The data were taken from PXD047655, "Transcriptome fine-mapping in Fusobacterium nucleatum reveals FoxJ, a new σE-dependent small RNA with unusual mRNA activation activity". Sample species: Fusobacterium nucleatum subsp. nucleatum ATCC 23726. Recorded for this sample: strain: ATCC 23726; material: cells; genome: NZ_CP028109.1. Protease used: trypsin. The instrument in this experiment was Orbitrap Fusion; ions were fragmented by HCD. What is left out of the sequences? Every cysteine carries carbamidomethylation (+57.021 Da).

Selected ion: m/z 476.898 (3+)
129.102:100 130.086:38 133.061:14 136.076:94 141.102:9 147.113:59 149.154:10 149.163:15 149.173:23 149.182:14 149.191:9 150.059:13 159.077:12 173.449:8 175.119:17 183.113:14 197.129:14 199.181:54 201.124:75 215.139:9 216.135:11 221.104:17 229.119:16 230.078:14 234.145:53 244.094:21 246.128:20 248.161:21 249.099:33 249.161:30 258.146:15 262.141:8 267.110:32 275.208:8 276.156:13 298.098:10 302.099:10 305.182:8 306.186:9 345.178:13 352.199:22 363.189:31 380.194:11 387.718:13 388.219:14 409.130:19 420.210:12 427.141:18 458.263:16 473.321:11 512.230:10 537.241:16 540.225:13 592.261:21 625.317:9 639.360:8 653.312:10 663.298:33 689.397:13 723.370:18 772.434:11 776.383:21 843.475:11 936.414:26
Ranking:
#1 LIEHCIADNESK [0.99]
PTMs: only the fixed ones
Formula: C59H97N17O22S
Calculated mass: 1427.6715 Da
Share of listed intensity explained: 41%
Cleavages seen: 8 of 11
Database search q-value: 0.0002
Source protein: HDIG domain protein (HMPREF0397_0394, D5RB09)
Protein positions: 360-371
Order taken from the database: L1-E3, D8-N9
Peak labels: 147.11 y1; 234.15 y2; 363.19 y3; 592.26 y5; 663.30 y6; 776.38 y7; 936.41 y8; 537.24 y9(2+); 653.31 b5; 129.10 y1-18; 130.09 y1-17; 216.14 y2-18; 345.18 y3-18; 199.18 a2; 625.32 a5; 380.19 internal IEH; 409.13 internal EHC-18; 427.14 internal EHC; 540.23 internal IEHC